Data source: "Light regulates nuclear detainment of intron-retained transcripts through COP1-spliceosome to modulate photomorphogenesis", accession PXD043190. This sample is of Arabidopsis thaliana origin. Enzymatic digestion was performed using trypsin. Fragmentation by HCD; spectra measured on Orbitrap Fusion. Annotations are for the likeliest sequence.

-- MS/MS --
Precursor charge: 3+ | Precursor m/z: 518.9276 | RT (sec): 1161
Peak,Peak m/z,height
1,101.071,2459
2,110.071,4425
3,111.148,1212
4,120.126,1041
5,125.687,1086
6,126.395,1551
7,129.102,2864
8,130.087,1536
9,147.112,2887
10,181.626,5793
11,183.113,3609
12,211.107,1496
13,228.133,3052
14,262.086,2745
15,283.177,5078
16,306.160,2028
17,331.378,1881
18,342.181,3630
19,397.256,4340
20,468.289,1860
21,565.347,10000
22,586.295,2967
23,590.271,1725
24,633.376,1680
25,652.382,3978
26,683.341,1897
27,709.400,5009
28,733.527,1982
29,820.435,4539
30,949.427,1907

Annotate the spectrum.
101.071 is imm. Q, 110.071 is imm. H, 129.102 is y1-H2O+, 130.087 is y1-NH3+, 147.112 is y1+, 211.107 is b2-NH3+, 228.133 is b2+, 262.086 is int(NM[Oxidation]), 283.177 is y5++, 342.181 is b3+, 397.256 is y3+, 468.289 is y4+, 565.347 is y5+, 590.271 is b5+, 652.382 is y6+, 709.400 is y7+, 820.435 is y8-NH3+

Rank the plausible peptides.
  LNNM[Oxidation]TQQGSPAHLK (prob. 99%)